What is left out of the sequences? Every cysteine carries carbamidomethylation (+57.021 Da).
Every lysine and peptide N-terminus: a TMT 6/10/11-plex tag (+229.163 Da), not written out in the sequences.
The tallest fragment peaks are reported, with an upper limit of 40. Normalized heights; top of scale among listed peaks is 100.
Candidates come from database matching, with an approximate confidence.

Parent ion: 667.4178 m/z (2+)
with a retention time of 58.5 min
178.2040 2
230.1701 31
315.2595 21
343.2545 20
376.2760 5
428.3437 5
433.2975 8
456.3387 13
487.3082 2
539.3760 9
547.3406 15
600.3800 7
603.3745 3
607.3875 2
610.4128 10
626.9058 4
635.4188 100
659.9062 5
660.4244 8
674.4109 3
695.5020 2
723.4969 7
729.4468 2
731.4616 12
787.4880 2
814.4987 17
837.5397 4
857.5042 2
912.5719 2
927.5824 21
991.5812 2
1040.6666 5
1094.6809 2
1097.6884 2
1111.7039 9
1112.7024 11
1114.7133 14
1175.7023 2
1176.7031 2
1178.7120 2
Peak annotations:
ion	m/z
intact tag	230.17
a1+	315.26
b1+	343.25
y1+	376.28
a2+	428.34
y2+	433.30
b2+	456.34
b3-CH4SO+	539.38
y3+	547.34
b3+	603.37
b4-CH4SO+	610.41
precursor-CH4SO++	635.42
y4+	660.42
b4+	674.41
b5-CH4SO+	723.50
y5+	731.46
b5+	787.49
y6-CH4SO+	814.50
b6-CH4SO+	837.54
y7-CH4SO+	927.58
y7+	991.58
Putative peptide: ILM[Oxidation]AINGK
Match confidence: confident, 99%
Not ruled out: n/a
Molecular formula: C54[13C]8H110N12[15N]2O15S; Calculated monoisotopic mass: 1332.8205 Da; Error: +0.4 ppm; Matched intensity: 80%; From protein: Membrane-associated progesterone receptor component 1 (Pgrmc1, O55022); Residues: 89-96; Measured neutral mass: 1332.821 Da

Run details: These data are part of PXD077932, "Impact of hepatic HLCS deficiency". Biological source: Mus musculus. Conditions of this sample: run type: fraction series; material: liver; genotype: Hlcs floxed; time: 24 h fasted; tmt mix: eGFP-injected control and iCre-injected Hlcs liver knockout; fraction: 24. Digestion of the proteins employed trypsin. Acquisition details: instrument Orbitrap Fusion Lumos, fragmentation HCD.